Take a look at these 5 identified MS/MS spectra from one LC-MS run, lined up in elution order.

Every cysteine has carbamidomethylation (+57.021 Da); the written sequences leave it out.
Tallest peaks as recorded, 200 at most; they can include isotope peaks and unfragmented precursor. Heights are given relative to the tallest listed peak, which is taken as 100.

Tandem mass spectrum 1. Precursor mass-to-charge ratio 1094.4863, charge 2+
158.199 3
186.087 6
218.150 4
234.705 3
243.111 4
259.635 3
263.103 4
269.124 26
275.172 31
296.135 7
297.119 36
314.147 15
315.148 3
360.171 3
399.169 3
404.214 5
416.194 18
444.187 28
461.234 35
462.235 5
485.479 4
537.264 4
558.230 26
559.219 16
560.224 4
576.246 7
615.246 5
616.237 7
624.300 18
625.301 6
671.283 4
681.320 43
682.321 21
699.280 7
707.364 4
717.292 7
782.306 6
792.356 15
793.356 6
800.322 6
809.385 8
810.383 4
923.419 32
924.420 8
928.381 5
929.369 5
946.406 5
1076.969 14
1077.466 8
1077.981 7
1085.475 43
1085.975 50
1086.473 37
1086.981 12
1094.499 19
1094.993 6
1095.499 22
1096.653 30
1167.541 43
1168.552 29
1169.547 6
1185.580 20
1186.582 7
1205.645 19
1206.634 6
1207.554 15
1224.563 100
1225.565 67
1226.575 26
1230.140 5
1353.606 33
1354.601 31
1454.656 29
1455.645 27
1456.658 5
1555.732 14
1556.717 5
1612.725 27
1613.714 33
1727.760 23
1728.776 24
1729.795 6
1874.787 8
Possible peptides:
- QGGAFDGTTEGPFNQGYGEGAK (prob. 99%)
Modified residues: none
Monoisotopic mass: 2186.9505 Da
Explained intensity: 71%
Neutral mass: 2186.958 Da
Assigned peaks:
mz,ion
186.09,b2
218.15,y2
243.11,b3
263.10,internal-FD
275.17,y3
296.14,b4-18
297.12,b4-17
314.15,b4
315.15,b4+i
404.21,y4
416.19,internal-GPFN
444.19,b5-17
461.23,y5
462.24,y5+i
558.23,b6-18
559.22,b6-17
560.22,b6-17+i
576.25,b6
615.25,b7-18
616.24,b7-17
624.30,y6
625.30,y6+i
681.32,y7
682.32,y7+i
717.29,b8-17
792.36,y8-17
793.36,y8-17+i
809.39,y8
810.38,y8+i
923.42,y9
924.42,y9+i
946.41,b10-18
1085.48,p-18^2
1085.98,p-18^2+i
1086.47,p-18^2+2i
1086.98,p-18^2+3i
1167.54,y11
1168.55,y11+i
1169.55,y11+2i
1207.55,y12-17
1224.56,y12
1225.57,y12+i
1226.58,y12+2i
1353.61,y13
1354.60,y13+i
1454.66,y14
1612.73,y16

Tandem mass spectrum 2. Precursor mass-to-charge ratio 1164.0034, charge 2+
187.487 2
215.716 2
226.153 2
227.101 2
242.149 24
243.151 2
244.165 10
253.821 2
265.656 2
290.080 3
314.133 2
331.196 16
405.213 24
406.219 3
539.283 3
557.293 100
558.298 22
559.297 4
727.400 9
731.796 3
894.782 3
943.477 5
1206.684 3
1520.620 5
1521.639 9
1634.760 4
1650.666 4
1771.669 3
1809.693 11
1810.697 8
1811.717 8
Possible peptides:
- LQYICECECQSEGIPESPK (prob. 99%)
Modified residues: only the fixed ones
Monoisotopic mass: 2325.9916 Da
Explained intensity: 86%
Neutral mass: 2325.992 Da
Assigned peaks:
mz,ion
226.15,y2-18
227.10,internal-PE
242.15,b2
243.15,b2+i
244.17,y2
290.08,internal-CE
314.13,internal-PES
331.20,y3
405.21,b3
406.22,b3+i
539.28,y5-18
557.29,y5
558.30,y5+i
559.30,y5+2i
727.40,y7
943.48,y9
1520.62,y13
1809.69,y15
1810.70,y15+i

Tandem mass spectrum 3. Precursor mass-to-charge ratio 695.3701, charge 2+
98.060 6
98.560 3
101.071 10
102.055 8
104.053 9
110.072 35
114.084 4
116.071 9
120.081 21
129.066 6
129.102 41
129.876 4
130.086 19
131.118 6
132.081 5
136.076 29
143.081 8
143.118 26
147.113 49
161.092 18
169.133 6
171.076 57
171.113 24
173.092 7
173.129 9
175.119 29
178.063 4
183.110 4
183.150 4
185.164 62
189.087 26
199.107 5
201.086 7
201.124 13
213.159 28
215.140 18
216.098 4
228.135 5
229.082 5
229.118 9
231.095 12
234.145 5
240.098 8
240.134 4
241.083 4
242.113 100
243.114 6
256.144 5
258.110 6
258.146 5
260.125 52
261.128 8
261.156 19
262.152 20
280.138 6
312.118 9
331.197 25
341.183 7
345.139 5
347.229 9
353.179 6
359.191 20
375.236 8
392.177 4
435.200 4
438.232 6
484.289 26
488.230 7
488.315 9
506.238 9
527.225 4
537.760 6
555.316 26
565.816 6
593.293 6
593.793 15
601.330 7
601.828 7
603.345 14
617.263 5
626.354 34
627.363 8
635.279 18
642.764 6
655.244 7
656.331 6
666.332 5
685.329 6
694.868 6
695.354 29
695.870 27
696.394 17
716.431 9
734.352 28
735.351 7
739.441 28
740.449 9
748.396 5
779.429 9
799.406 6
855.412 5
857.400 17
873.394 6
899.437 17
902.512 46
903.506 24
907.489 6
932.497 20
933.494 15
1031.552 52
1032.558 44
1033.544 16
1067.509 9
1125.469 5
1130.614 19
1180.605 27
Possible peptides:
- STAVEYLAAHLSK (prob. 99%)
Modified residues: none
Monoisotopic mass: 1388.7300 Da
Explained intensity: 53%
Neutral mass: 1388.726 Da
Assigned peaks:
mz,ion
102.06,imm(E)
110.07,imm(H)
129.10,y1-18
130.09,y1-17
136.08,imm(Y)
143.08,internal-AA
143.12,internal-AV-28
147.11,y1
161.09,a2
171.08,b2-18
171.11,internal-AV
173.09,internal-TA
173.13,internal-LS-28
189.09,b2
201.12,internal-LS
229.12,internal-VE
234.15,y2
242.11,b3-18
243.11,b3-18+i
260.13,b3
261.13,b3+i
280.14,internal-AAH
331.20,a4
341.18,b4-18
347.23,y3
359.19,b4
484.29,y4
488.23,b5
555.32,y5
565.82,y10^2
601.33,y11^2
601.83,y11^2+i
626.35,y6
627.36,y6+i
739.44,y7
740.45,y7+i
902.51,y8
1031.55,y9
1032.56,y9+i
1130.61,y10

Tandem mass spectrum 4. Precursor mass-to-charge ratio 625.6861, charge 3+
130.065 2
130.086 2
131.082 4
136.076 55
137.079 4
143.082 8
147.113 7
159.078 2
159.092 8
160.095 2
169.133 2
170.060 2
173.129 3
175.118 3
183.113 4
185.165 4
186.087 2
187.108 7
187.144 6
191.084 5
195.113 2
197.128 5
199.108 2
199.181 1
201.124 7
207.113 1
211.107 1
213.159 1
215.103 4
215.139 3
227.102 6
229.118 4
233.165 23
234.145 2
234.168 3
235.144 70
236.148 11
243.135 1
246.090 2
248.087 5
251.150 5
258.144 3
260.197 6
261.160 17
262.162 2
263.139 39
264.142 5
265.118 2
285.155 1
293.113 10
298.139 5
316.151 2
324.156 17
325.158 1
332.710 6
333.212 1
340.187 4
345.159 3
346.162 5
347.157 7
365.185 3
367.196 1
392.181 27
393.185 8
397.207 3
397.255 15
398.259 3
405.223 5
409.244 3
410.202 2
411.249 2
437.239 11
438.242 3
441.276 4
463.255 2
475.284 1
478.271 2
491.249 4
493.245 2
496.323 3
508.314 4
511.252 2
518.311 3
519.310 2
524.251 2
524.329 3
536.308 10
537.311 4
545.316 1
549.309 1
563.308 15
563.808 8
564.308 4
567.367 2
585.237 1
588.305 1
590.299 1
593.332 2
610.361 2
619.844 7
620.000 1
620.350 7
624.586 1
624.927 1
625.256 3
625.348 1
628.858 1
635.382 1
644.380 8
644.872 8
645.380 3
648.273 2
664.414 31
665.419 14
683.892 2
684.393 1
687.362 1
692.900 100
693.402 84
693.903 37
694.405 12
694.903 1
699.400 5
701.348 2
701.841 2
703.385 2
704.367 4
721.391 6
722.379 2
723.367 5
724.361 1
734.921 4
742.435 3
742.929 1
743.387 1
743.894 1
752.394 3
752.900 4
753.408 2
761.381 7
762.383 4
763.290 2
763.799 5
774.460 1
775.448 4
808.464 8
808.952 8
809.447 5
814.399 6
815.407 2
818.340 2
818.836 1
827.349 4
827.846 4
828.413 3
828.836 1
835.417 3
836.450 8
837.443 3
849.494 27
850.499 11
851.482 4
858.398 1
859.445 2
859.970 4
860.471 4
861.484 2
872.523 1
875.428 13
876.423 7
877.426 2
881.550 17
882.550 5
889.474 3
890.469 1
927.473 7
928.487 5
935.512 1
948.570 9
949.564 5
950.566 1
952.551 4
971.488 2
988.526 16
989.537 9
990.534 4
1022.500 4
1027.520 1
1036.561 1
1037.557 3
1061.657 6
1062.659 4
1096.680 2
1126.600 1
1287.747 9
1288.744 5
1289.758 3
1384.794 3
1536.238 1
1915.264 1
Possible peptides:
- VYEVPPELVGQPAVHLK (prob. 99%)
Modified residues: none
Monoisotopic mass: 1874.0302 Da
Explained intensity: 60%
Neutral mass: 1874.036 Da
Assigned peaks:
mz,ion
130.09,y1-17
136.08,imm(Y)
137.08,imm(Y)+i
147.11,y1
169.13,internal-VP-28
185.17,internal-LV-28
186.09,internal-GQ
195.11,internal-PP
197.13,internal-VP
199.11,internal-PE-28
201.12,internal-EV-28
211.11,internal-EV-18
213.16,internal-LV
215.14,internal-EL-28
227.10,internal-PE
229.12,internal-EV
235.14,a2
236.15,a2+i
243.14,internal-EL
251.15,internal-HL
260.20,y2
263.14,b2
264.14,b2+i
265.12,internal-YE-28
285.16,internal-VGQ
293.11,internal-YE
324.16,internal-PPE
325.16,internal-PPE+i
332.71,y6^2
333.21,y6^2+i
340.19,internal-PEL
392.18,b3
393.19,b3+i
397.26,y3
398.26,y3+i
405.22,internal-PAVH
437.24,internal-PPEL
438.24,internal-PPEL+i
463.26,a4
491.25,b4
496.32,y4
518.31,internal-PAVHL
519.31,internal-PAVHL+i
536.31,internal-PPELV
537.31,internal-PPELV+i
588.31,b5
593.33,internal-PPELVG
644.38,y12^2
664.41,y6
665.42,y6+i
683.89,y13-18^2
684.39,y13-18^2+i
692.90,y13^2
693.40,y13^2+i
693.90,y13^2+2i
694.41,y13^2+3i
742.44,y14^2
775.45,y7-17
814.40,b7
815.41,b7+i
849.49,y8
850.50,y8+i
927.47,b8
948.57,y9
1287.75,y12
1288.74,y12+i
1289.76,y12+2i
1384.79,y13

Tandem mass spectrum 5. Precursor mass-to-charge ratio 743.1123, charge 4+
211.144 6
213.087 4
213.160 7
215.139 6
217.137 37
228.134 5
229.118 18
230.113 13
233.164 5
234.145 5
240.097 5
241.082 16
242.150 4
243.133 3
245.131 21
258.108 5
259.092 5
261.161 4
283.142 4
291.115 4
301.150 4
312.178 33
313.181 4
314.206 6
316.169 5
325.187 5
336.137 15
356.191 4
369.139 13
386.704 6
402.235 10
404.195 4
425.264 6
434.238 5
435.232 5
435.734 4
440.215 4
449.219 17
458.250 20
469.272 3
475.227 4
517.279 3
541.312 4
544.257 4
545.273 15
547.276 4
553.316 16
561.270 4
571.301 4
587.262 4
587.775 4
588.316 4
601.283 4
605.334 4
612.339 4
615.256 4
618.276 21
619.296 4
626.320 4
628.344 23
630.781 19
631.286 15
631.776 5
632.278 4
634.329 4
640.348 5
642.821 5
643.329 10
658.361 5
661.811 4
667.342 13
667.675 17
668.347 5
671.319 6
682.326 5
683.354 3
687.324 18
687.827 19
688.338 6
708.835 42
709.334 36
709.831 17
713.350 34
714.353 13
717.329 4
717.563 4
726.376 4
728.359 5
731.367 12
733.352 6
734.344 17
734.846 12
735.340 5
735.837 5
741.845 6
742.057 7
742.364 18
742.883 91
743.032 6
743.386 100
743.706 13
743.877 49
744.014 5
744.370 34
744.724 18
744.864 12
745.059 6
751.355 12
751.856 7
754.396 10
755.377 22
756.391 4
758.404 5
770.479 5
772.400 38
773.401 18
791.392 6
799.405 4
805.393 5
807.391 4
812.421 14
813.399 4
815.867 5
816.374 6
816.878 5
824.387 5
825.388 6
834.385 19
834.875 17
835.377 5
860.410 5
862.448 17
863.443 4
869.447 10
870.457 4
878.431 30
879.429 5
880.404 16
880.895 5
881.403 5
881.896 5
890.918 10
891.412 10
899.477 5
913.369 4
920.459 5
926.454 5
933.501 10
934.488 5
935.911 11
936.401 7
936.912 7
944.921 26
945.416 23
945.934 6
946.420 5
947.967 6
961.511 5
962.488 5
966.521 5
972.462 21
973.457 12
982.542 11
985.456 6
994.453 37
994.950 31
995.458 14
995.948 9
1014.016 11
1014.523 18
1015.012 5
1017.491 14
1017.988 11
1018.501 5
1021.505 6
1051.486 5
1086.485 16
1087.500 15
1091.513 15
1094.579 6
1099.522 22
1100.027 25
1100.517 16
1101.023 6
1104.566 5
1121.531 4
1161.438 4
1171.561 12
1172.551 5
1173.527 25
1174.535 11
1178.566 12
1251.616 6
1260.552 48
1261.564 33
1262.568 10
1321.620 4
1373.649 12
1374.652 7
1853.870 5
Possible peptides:
- MLATQLNPLVEEEQLSSNCVCQIHR (prob. 99%)
Modified residues: only the fixed ones
Monoisotopic mass: 2968.4205 Da
Explained intensity: 42%
Neutral mass: 2968.420 Da
Assigned peaks:
mz,ion
211.14,internal-PL
213.16,internal-LV
217.14,a2
228.13,internal-LN
229.12,internal-VE
230.11,internal-TQ
240.10,internal-EQ-18
241.08,internal-EE-18
242.15,internal-QL
245.13,b2
258.11,internal-EQ
259.09,internal-EE
283.14,internal-ATQ-18
301.15,internal-ATQ
312.18,y2
313.18,y2+i
316.17,b3
325.19,internal-LNP
356.19,internal-QLN
425.26,y3
517.28,a5
544.26,y13^3
545.27,b5
553.32,y4
587.26,y9^2
630.78,y10^2
631.29,y10^2+i
640.35,b6-18
658.36,b6
687.32,y11^2
687.83,y11^2+i
713.35,y5
714.35,y5+i
733.35,y18^3
751.36,y12^2
751.86,y12^2+i
754.40,b7-18
755.38,b7-17
772.40,b7
773.40,b7+i
812.42,y6
815.87,y13^2
816.37,y13^2+i
816.88,y13^2+2i
869.45,b8
870.46,b8+i
880.40,y14^2
935.91,y15-18^2
936.40,y15-17^2
944.92,y15^2
945.42,y15^2+i
972.46,y7
982.54,b9
985.46,y16-18^2
994.45,y16^2
994.95,y16^2+i
995.46,y16^2+2i
1086.49,y8
1099.52,y18^2
1100.03,y18^2+i
1173.53,y9
1174.54,y9+i
1260.55,y10
1261.56,y10+i
1262.57,y10+2i
1373.65,y11
1374.65,y11+i

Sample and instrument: Species of origin: Homo sapiens. The sample: material: peripheral blood mononuclear cell nuclear extract; treatment: none (nuclear proteome); extract: nuclear extract, FASP digest; method: label-free, SAX fractionation; fraction: SAX pH 8. The method of fragmentation was HCD.